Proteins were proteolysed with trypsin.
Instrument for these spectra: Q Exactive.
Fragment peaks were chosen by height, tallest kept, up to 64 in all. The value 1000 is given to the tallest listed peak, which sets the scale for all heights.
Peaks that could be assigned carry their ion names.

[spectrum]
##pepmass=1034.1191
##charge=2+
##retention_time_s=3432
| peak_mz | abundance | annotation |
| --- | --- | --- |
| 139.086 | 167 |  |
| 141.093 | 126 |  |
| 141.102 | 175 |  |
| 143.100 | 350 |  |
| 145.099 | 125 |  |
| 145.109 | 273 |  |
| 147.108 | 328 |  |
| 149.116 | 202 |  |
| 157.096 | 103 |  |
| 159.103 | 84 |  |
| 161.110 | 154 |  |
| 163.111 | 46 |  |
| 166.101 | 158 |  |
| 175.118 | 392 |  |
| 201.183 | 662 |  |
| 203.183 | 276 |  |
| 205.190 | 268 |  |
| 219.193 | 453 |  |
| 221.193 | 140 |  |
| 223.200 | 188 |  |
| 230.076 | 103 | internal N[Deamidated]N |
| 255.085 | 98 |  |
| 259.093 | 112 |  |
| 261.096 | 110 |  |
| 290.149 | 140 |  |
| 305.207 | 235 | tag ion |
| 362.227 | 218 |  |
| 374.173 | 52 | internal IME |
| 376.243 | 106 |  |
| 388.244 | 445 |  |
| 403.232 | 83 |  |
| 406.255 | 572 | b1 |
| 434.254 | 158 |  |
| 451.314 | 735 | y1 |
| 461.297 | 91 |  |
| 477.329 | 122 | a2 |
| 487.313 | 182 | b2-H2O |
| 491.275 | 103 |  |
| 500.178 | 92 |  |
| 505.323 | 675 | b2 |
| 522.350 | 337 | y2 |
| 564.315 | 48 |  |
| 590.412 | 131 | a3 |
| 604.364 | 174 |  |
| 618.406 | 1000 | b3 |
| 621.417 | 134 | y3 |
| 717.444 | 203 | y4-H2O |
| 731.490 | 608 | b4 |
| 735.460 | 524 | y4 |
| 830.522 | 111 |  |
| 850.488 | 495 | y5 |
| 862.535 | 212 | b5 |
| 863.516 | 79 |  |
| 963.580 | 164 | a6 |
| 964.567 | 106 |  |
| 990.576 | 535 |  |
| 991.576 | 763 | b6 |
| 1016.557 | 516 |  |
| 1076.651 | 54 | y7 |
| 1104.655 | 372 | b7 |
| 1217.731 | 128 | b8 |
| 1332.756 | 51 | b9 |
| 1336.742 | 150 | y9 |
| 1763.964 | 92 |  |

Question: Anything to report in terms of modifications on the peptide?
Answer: Yes. To report: an iTRAQ 8-plex tag on the N-terminus, deamidation on N9 and an iTRAQ 8-plex tag on K13.

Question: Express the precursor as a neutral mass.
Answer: Neutral mass: 2066.224 Da; formula: (m/z − 1.00728) × 2.

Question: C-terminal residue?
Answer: K, that is, lysine.

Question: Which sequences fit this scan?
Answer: [iTRAQ8plex]-TVLIMELIN[Deamidated]NVAK[iTRAQ8plex]
Est. probability: 0.99

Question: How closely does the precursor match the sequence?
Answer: theoretical_mz=1034.1208; error=-1.7 ppm.

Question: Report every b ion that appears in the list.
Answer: b1, b2, b3, b4, b5, b6, b7, b8 and b9.

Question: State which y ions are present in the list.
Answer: y1, y2, y3, y4, y5, y7 and y9.